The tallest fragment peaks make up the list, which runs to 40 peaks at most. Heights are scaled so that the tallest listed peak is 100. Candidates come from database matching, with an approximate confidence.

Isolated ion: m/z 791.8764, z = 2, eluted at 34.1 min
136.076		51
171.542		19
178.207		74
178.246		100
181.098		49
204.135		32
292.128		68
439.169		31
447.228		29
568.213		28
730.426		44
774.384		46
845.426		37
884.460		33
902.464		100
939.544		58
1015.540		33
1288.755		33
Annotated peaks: y10 at 902.464, b2 at 292.128, immonium Y at 136.076, y9 at 845.426, y10-H2O at 884.460, y11 at 1015.540, y2 at 204.135, b3 at 439.169, b4 at 568.213
Top hit: YQM[Oxidation]EIGN[Deamidated]GLGDLAGK
Chance of being right: 75%
Lower-ranked matches: none
Neutral mass: 1581.738 Da

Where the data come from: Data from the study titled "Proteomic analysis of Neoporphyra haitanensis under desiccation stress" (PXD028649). Sample origin: Pyropia haitanensis. Sample conditions: material: thalli; treatment: hydrated (control). Proteolysis: trypsin. Spectra were acquired by HCD fragmentation; the instrument was Orbitrap Fusion Lumos.